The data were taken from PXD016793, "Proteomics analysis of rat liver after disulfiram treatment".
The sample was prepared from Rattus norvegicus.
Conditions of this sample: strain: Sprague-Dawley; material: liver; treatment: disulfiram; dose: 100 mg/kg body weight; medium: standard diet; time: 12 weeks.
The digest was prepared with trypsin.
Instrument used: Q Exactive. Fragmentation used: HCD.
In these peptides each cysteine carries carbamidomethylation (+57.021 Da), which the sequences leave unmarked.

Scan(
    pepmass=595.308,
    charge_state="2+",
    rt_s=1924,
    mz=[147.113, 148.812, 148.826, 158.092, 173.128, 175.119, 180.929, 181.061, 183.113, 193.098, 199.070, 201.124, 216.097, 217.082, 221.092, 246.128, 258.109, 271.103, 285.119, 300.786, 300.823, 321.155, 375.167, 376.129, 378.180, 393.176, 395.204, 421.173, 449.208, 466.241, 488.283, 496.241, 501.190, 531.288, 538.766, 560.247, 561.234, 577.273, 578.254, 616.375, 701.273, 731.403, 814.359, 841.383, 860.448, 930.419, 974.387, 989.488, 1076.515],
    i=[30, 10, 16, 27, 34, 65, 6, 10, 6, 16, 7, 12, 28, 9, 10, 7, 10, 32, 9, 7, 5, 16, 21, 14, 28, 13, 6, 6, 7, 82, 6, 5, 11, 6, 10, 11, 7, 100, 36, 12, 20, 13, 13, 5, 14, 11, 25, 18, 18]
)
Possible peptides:
* LSEEDKNNIK - confident, 99%
Calculated mass: 1188.5986 Da
Share of listed intensity explained: 21%
Cleavages seen: 8 of 9
Protein: Alpha globin (Hba-a3, A0A9K3Y8D0)
Protein positions: 3-12
Precursor neutral mass: 1188.601 Da
Cleavage: one end was not made by the enzyme
Residues whose order the peaks leave open: none
Peaks accounted for: 147.11 = y1, 173.13 = a2, 183.11 = b2-H2O, 201.12 = b2, 488.28 = y4, 538.77 = y9²⁺, 616.38 = y5, 731.40 = y6, 860.45 = y7, 930.42 = b8, 989.49 = y8, 1076.52 = y9